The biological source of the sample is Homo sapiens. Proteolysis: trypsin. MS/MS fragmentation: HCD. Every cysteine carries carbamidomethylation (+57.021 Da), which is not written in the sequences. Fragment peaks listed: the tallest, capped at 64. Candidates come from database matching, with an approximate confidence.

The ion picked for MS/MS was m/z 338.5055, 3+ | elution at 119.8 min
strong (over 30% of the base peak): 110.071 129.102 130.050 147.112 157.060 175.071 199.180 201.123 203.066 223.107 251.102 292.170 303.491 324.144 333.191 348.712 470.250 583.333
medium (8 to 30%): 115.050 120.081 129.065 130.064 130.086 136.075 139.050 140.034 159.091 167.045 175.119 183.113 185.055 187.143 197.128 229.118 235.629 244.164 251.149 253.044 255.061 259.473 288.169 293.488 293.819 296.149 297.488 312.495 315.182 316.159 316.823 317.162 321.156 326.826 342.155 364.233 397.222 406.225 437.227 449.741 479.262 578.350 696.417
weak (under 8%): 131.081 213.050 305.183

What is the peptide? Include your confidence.
DSDLLHWK
Chance of being right: 0.99

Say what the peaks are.
- 110.071: imm H
- 129.102: y1-H2O
- 130.086: y1-NH3
- 147.112: y1
- 159.091: imm W
- 175.071: a2
- 185.055: b2-H2O
- 201.123: internal DL-CO
- 203.066: b2
- 229.118: internal DL
- 235.629: y3^2+
- 251.149: internal LH
- 292.170: y4^2+
- 296.149: internal HW-CO
- 315.182: y2-H2O
- 324.144: internal HW
- 333.191: y2
- 348.712: y5^2+
- 364.233: internal LLH
- 397.222: y6-H2O^2+
- 406.225: y6^2+
- 437.227: internal LHW
- 449.741: y7^2+
- 470.250: y3
- 479.262: internal DLLH
- 583.333: y4
- 696.417: y5

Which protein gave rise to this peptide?
Anaphase-promoting complex subunit 5 (ANAPC5, Q9UJX4), residues 404 to 411.